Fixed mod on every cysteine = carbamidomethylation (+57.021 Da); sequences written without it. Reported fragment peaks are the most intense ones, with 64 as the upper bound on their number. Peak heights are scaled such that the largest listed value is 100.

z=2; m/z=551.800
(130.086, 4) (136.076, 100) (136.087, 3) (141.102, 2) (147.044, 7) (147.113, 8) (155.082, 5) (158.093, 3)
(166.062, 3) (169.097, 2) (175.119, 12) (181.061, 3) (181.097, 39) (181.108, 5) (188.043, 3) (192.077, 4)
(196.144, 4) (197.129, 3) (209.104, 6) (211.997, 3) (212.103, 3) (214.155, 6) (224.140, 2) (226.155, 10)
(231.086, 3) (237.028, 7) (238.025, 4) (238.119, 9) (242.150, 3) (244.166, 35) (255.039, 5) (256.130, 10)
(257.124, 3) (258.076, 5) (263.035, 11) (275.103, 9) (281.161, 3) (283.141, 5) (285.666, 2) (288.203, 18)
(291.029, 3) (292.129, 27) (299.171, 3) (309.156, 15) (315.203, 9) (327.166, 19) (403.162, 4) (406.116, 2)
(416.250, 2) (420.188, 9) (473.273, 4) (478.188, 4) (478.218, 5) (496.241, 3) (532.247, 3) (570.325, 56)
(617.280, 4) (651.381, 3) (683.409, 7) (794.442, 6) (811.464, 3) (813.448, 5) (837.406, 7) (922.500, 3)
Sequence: YQQIPGTAPK
Match confidence: 0.99
Mods: none
Elemental formula: C50H79N13O15
Calculated monoisotopic mass: 1101.5819 Da
Backbone bonds with an ion: 8 of 9
Termini: one end was not made by the enzyme
Peak assignments:
- y1, 147.11
- y2, 244.17
- y3, 315.20
- y4, 416.25
- y5, 473.27
- y6, 570.33
- y6(2+), 285.67
- y7, 683.41
- y8, 811.46
- b2, 292.13
- b3, 420.19
- y1-NH3, 130.09
- y2-H2O, 226.16
- y8-NH3, 794.44
- y9-NH3, 922.50
- b2-NH3, 275.10
- b3-NH3, 403.16
- AP-CO internal, 141.10
- PG internal, 155.08
- AP internal, 169.10
- QI-CO internal, 214.16
- PGT-H2O internal, 238.12
- QI internal, 242.15
- PGT internal, 256.13
- QQ internal, 257.12
- PGTA internal, 327.17
- Imm-Y, 136.08

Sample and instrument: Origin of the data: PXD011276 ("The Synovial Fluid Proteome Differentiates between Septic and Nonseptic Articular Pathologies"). The sample was taken from Equus caballus. Sample conditions: material: synovial fluid; health: osteochondrosis; extract: ProteoMiner low-abundance protein enrichment, on-bead tryptic digest. Proteins were digested with trypsin. The peptides were measured on Q Exactive.